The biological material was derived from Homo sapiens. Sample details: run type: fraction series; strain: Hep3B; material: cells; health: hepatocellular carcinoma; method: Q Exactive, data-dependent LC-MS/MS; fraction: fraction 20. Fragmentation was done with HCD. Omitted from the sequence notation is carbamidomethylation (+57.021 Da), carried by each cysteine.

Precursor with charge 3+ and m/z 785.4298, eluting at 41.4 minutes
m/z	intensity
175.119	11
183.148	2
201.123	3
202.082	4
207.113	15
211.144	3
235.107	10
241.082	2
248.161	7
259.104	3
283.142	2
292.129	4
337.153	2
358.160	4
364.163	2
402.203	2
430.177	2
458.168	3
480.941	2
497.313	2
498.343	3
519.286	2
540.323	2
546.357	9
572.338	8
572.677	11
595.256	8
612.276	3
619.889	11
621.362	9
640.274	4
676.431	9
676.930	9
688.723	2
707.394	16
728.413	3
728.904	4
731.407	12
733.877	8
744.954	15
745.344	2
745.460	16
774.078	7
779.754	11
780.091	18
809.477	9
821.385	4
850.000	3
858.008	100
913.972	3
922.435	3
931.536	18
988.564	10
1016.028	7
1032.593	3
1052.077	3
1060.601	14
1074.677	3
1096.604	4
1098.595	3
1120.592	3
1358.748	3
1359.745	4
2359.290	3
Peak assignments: 175.119 = y1 | 498.343 = y4 | 546.357 = y10^2 | 619.889 = y11^2 | 676.431 = y12^2 | 744.954 = y13^2 | 809.477 = y14^2 | 858.008 = y15^2 | 931.536 = y16^2 | 988.564 = y17^2 | 1060.601 = y19^2 | 707.394 = y19^3 | 235.107 = b2 | 292.129 = b3 | 640.274 = b6 | 1074.677 = y10-17 | 1052.077 = y19-17^2 | 207.113 = a2 | 612.276 = a6 | 779.754 = parent-17^3 | 183.148 = internal PI-28 | 202.082 = internal SN | 211.144 = internal PI | 259.104 = internal GSN | 364.163 = internal PEH | 676.930 = y12^2 13C | 745.460 = y13^2 13C | 780.091 = parent-17^3 13C
Match: YAGSNFPEHIFPALVGRPIIR
Est. probability: 0.99
Alternatives: none close
Modified residues: none | Calculated monoisotopic mass: 2353.2695 Da | Error: -0.8 ppm | Matched intensity: 69% | Cleavages seen: 12 of 20 | From protein: Actin-related protein 2 (ACTR2, P61160) | Protein's organism: Homo sapiens | Measured neutral mass: 2353.268 Da | Order taken from the database: Y1-A2, P12-R17, P18-I20